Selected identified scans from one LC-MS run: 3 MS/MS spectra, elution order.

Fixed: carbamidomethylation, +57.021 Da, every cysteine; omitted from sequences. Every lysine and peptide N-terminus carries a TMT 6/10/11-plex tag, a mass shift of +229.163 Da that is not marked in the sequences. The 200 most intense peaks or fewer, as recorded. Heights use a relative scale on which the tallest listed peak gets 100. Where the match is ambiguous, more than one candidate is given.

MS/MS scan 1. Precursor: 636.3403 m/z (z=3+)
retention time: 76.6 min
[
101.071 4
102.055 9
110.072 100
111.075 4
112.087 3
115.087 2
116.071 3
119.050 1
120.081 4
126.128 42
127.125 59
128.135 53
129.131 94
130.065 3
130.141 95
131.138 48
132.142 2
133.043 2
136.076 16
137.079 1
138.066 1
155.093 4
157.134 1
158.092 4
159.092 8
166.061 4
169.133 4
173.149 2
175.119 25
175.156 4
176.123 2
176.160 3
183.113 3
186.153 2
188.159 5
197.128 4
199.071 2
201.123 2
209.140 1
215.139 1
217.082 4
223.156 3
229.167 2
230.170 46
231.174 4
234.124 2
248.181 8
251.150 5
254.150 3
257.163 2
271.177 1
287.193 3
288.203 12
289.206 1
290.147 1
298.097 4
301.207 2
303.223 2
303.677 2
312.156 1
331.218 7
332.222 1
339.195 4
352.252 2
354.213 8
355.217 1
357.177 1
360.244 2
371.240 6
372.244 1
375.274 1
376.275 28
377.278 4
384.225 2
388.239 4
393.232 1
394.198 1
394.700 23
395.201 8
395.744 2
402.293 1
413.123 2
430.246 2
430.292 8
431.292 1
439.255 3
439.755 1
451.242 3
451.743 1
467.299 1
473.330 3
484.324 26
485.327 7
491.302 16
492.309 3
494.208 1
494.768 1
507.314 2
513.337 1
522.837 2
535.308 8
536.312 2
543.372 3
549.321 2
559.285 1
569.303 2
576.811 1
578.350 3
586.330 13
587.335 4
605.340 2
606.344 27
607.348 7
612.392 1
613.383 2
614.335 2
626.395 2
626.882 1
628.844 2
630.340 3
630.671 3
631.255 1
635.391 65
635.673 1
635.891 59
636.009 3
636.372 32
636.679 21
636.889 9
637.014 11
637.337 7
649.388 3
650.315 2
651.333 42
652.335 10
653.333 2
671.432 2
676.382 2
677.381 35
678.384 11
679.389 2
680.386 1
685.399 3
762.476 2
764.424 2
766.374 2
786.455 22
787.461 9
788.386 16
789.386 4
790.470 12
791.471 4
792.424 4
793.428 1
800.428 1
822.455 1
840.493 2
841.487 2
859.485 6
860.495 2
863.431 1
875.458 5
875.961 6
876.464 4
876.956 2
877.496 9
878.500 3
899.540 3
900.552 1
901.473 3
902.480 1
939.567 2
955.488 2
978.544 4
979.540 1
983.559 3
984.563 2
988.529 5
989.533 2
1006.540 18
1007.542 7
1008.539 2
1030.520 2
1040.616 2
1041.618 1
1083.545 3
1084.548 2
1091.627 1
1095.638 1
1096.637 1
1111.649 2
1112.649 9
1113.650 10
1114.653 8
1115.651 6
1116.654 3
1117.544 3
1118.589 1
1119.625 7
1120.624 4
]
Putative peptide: GTFAALSELHCDK
Confidence in the match: near certain
Fragment matches: y1 = 376.275, y2 = 491.302, y3 = 651.333, y4 = 788.386, y4^2+ = 394.700, y5 = 901.473, y5^2+ = 451.242, y6 = 1030.520, y7 = 1117.544, b1 = 287.193, b2 = 388.239, b3 = 535.308, b4 = 606.344, b5 = 677.381, b6 = 790.470, b7 = 877.496, b8 = 1006.540, b9 = 1119.625, b10^2+ = 628.844, b12^2+ = 766.374, b7-H2O = 859.485, b8-H2O = 988.529, a2 = 360.244, a3 = 507.314, a4 = 578.350, a5 = 649.388, a6 = 762.476, a8 = 978.544, a9 = 1091.627, parent-H2O^3+ = 630.340, int. LS-H2O = 183.113, int. SE-H2O = 199.071, int. LS = 201.123, int. SE = 217.082, int. LH-CO = 223.156, int. LH = 251.150, int. FAA = 290.147, int. HC = 298.097, int. HCD = 413.123, E immonium = 102.055, H immonium = 110.072, F immonium = 120.081, C(cam) immonium = 133.043, tag ion = 230.170, reporter ion = 126.128, reporter ion = 127.125, reporter ion = 128.135, reporter ion = 129.131, reporter ion = 130.141, reporter ion = 131.138, H immonium isotope = 111.075, reporter ion isotope = 132.142, tag ion isotope = 231.174, y1 isotope = 377.278, y4^2+ isotope = 395.201, y5^2+ isotope = 451.743, y2 isotope = 492.309, b3 isotope = 536.312, b4 isotope = 607.348, parent-H2O^3+ isotope = 630.671, y3 isotope = 652.335, y3 2nd isotope = 653.333, b5 isotope = 678.384, b5 2nd isotope = 679.389, b5 3rd isotope = 680.386, y4 isotope = 789.386, b6 isotope = 791.471, b7-H2O isotope = 860.495, b7 isotope = 878.500, y5 isotope = 902.480, a8 isotope = 979.540, b8-H2O isotope = 989.533, b8 isotope = 1007.542, b8 2nd isotope = 1008.539, b9 isotope = 1120.624

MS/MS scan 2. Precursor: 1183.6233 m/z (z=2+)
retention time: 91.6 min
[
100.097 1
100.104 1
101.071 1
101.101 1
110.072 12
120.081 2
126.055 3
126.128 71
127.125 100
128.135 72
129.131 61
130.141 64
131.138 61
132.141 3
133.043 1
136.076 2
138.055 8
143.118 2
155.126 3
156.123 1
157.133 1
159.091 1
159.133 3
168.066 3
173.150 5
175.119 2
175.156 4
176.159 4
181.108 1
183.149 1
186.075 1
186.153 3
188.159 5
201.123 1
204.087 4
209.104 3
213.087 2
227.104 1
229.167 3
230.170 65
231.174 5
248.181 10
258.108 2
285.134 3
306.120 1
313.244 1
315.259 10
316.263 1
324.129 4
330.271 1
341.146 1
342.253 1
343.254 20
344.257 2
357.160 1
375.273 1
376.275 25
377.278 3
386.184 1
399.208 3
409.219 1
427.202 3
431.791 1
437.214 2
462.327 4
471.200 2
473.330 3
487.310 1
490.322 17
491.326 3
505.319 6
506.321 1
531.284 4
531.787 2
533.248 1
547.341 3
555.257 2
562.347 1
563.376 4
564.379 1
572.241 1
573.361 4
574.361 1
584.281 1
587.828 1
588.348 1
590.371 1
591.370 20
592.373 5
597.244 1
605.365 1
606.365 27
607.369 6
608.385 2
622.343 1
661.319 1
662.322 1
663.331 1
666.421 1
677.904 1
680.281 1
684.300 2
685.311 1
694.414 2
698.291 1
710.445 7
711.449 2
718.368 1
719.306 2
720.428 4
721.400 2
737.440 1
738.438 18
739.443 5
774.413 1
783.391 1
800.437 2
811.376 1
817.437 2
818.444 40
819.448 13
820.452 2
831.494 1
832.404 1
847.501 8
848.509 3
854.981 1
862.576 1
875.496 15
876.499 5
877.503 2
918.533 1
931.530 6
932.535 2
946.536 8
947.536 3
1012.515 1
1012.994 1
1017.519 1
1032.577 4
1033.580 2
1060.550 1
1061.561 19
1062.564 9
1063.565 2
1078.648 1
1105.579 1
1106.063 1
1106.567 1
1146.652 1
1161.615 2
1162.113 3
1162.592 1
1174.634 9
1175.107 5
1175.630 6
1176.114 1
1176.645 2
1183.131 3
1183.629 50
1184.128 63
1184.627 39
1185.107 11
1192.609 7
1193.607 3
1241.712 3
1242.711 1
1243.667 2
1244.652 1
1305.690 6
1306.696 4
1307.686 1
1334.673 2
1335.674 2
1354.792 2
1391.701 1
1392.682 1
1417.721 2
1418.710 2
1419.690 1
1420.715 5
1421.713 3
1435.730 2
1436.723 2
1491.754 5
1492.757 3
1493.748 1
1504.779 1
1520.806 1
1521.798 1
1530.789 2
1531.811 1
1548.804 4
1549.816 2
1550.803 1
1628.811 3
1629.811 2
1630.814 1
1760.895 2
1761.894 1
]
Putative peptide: LFTFHADICTLPDTEK
Confidence in the match: near certain
Fragment matches: y1 = 376.275, y2 = 505.319, y3 = 606.365, y5 = 818.444, y6 = 931.530, y7 = 1032.577, y8 = 1192.609, y9 = 1305.690, y10 = 1420.715, y11 = 1491.754, y12 = 1628.811, b1 = 343.254, b2 = 490.322, b3 = 591.370, b4 = 738.438, b5 = 875.496, b6 = 946.536, b7 = 1061.561, b8^2+ = 587.828, b9 = 1334.673, b10 = 1435.730, b10^2+ = 718.368, b11 = 1548.804, b13 = 1760.895, y2-H2O = 487.310, y5-H2O = 800.437, b3-H2O = 573.361, b4-H2O = 720.428, b10-H2O = 1417.721, b11-H2O = 1530.789, a1 = 315.259, a2 = 462.327, a3 = 563.376, a4 = 710.445, a5 = 847.501, a6 = 918.533, a11 = 1520.806, parent-NH3^2+ = 1175.107, parent^2+ = 1183.629, int. HA-CO = 181.108, int. HA = 209.104, int. PD = 213.087, int. FH = 285.134, int. HAD = 324.129, int. TFH = 386.184, int. HADI = 437.214, int. FHAD = 471.200, int. FTFH = 533.248, H immonium = 110.072, F immonium = 120.081, C(cam) immonium = 133.043, tag ion = 230.170, reporter ion = 126.128, reporter ion = 127.125, reporter ion = 128.135, reporter ion = 129.131, reporter ion = 130.141, reporter ion = 131.138, reporter ion isotope = 132.141, tag ion isotope = 231.174, a1 isotope = 316.263, b1 isotope = 344.257, y1 isotope = 377.278, b2 isotope = 491.326, y2 isotope = 506.321, a3 isotope = 564.379, b3-H2O isotope = 574.361, b3 isotope = 592.373, y3 isotope = 607.369, a4 isotope = 711.449, b4 isotope = 739.443, y5 isotope = 819.448, y5 2nd isotope = 820.452, a5 isotope = 848.509, b5 isotope = 876.499, b5 2nd isotope = 877.503, y6 isotope = 932.535, b6 isotope = 947.536, y7 isotope = 1033.580, b7 isotope = 1062.564, b7 2nd isotope = 1063.565, parent^2+ isotope = 1184.128, parent^2+ 2nd isotope = 1184.627, y8 isotope = 1193.607, y9 isotope = 1306.696, b9 isotope = 1335.674, y10 isotope = 1421.713, b10 isotope = 1436.723, y11 isotope = 1492.757, y11 2nd isotope = 1493.748, a11 isotope = 1521.798, b11 isotope = 1549.816, y12 isotope = 1629.811, y12 2nd isotope = 1630.814, b13 isotope = 1761.894

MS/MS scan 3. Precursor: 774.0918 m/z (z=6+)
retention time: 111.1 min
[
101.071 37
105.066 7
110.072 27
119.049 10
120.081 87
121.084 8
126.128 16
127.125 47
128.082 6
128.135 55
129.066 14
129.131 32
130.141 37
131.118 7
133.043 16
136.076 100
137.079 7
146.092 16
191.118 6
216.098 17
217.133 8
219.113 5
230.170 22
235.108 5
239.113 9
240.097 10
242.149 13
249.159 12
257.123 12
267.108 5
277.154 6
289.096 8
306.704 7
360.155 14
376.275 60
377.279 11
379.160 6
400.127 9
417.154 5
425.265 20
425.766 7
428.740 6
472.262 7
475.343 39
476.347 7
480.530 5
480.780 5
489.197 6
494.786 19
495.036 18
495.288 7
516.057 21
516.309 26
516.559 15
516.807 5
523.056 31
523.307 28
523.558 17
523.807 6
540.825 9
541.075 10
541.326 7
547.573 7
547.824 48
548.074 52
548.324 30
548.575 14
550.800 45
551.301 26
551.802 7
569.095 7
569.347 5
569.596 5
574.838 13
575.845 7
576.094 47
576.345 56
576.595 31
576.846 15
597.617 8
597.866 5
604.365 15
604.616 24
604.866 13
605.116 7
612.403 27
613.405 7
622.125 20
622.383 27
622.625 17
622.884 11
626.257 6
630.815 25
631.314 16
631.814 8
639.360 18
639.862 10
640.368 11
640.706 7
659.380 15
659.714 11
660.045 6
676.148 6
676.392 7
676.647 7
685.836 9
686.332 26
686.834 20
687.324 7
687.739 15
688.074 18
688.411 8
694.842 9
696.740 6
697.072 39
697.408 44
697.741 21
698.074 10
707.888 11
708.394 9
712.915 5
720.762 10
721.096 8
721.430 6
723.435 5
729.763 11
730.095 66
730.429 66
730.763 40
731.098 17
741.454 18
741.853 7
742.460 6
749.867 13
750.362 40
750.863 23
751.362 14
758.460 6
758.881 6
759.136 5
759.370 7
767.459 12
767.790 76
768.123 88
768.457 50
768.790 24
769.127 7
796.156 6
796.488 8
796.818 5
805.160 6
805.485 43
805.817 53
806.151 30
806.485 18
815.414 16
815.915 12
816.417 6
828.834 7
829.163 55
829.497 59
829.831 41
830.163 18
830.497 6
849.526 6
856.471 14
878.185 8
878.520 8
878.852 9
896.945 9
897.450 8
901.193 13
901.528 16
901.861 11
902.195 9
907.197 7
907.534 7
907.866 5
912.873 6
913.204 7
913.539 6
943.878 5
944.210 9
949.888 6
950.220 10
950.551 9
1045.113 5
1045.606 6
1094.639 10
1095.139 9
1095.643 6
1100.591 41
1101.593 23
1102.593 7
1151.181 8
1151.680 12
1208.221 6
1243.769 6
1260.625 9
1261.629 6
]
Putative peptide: FKDLGEEHFKGLVLIAFSQYLQQCPFDEHVK
Confidence in the match: near certain
Fragment matches: y1 = 376.275, y2 = 475.343, y3 = 612.403, y3^2+ = 306.704, y5 = 856.471, y5^2+ = 428.740, y7 = 1100.591, y7^2+ = 550.800, y8 = 1260.625, y8^2+ = 630.815, y9^2+ = 694.842, y11^2+ = 815.414, y12^2+ = 896.945, b3 = 849.526, b3^2+ = 425.265, b6^2+ = 574.838, b7^2+ = 639.360, b8^2+ = 707.888, b8^3+ = 472.262, b11^3+ = 659.380, b12^2+ = 1045.113, b12^3+ = 697.072, b13^2+ = 1094.639, b13^3+ = 730.095, b14^2+ = 1151.181, b14^3+ = 767.790, b15^3+ = 805.485, b16^3+ = 829.163, b17^3+ = 878.185, b18^3+ = 907.197, b19^3+ = 949.888, y4-H2O = 723.435, y9-H2O^2+ = 685.836, y9-NH3^2+ = 686.332, y10-H2O^2+ = 749.867, y10-NH3^2+ = 750.362, int. AF-CO = 191.118, int. SQ = 216.098, int. AF = 219.113, int. FS = 235.108, int. EH-CO = 239.113, int. LQ = 242.149, int. YL-CO = 249.159, int. QQ = 257.123, int. EH = 267.108, int. YL = 277.154, int. QC = 289.096, int. PFD = 360.155, int. SQY = 379.160, int. QQC = 417.154, int. PFDE = 489.197, int. PFDEH = 626.257, Q immonium = 101.071, H immonium = 110.072, F immonium = 120.081, C(cam) immonium = 133.043, Y immonium = 136.076, tag ion = 230.170, reporter ion = 126.128, reporter ion = 127.125, reporter ion = 128.135, reporter ion = 129.131, reporter ion = 130.141, F immonium isotope = 121.084, Y immonium isotope = 137.079, y1 isotope = 377.279, b3^2+ isotope = 425.766, y2 isotope = 476.347, y7^2+ isotope = 551.301, y7^2+ 2nd isotope = 551.802, y3 isotope = 613.405, y8^2+ isotope = 631.314, y8^2+ 2nd isotope = 631.814, b7^2+ isotope = 639.862, b7^2+ 2nd isotope = 640.368, b11^3+ isotope = 659.714, b11^3+ 2nd isotope = 660.045, y9-NH3^2+ isotope = 686.834, b12^3+ isotope = 697.408, b12^3+ 2nd isotope = 697.741, b12^3+ 3rd isotope = 698.074, b8^2+ isotope = 708.394, b13^3+ isotope = 730.429, b13^3+ 2nd isotope = 730.763, b13^3+ 3rd isotope = 731.098, y10-NH3^2+ isotope = 750.863, y10-NH3^2+ 2nd isotope = 751.362, b14^3+ isotope = 768.123, b14^3+ 2nd isotope = 768.457, b14^3+ 3rd isotope = 768.790, b15^3+ isotope = 805.817, b15^3+ 2nd isotope = 806.151, b15^3+ 3rd isotope = 806.485, y11^2+ isotope = 815.915, y11^2+ 2nd isotope = 816.417, b16^3+ isotope = 829.497, b16^3+ 2nd isotope = 829.831, b16^3+ 3rd isotope = 830.163, b17^3+ isotope = 878.520, b17^3+ 2nd isotope = 878.852, y12^2+ isotope = 897.450, b18^3+ isotope = 907.534, b18^3+ 2nd isotope = 907.866, b19^3+ isotope = 950.220, b19^3+ 2nd isotope = 950.551, b12^2+ isotope = 1045.606, b13^2+ isotope = 1095.139, b13^2+ 2nd isotope = 1095.643, y7 isotope = 1101.593, y7 2nd isotope = 1102.593, b14^2+ isotope = 1151.680, y8 isotope = 1261.629

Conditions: Species of origin: Bos taurus. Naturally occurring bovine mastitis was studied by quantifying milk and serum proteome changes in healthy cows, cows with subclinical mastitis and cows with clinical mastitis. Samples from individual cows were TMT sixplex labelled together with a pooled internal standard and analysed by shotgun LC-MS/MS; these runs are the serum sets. Sample details: material: serum. Proteins were digested with trypsin. The instrument in this experiment was Q Exactive.